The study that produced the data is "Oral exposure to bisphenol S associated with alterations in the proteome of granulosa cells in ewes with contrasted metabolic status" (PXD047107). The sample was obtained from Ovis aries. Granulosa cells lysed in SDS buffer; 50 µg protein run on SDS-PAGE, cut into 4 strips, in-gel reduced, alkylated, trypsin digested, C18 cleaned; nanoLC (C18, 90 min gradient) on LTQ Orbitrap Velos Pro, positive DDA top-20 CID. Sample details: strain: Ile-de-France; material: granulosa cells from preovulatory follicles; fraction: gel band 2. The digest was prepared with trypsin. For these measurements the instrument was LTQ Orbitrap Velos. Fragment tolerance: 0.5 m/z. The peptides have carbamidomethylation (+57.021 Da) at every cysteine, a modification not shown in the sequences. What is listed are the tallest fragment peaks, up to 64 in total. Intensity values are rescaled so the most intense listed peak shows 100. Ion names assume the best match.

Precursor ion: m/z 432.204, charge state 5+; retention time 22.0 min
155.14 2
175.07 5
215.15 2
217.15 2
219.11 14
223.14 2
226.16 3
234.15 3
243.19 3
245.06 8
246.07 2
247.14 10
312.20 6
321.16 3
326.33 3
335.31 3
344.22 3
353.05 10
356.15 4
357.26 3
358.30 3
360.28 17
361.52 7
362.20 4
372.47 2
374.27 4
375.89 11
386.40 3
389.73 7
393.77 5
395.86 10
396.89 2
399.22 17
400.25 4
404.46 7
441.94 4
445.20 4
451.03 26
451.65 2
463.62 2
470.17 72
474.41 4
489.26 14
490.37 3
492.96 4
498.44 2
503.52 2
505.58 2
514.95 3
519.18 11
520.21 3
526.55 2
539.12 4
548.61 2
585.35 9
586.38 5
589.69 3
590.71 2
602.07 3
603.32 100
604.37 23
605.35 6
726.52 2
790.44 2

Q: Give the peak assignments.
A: {"175.07": "y1+", "219.11": "a2+", "247.14": "b2+", "312.20": "y2+", "360.28": "b3+", "375.89": "b6++", "399.22": "y3+", "400.25": "y3+ isotope", "451.03": "y13+++", "470.17": "y14+++", "489.26": "b4+", "490.37": "b4+ isotope", "585.35": "y5+", "603.32": "b5+", "604.37": "b5+ isotope"}

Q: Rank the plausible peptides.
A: M[Oxidation]VLENFGGDGHARGDSVSHR [0.99]

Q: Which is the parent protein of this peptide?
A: Fibrinogen alpha chain (JEQ12_007053, A0A835ZZ97), residues 288 to 307; number of other genes with the same peptide: 1.

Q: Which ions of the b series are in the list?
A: b2, b3, b4, b5 and b6.

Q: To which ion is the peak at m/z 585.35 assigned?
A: m/z 585.35 corresponds to y5+, i.e. the last 5 residues (SVSHR), charge 1+.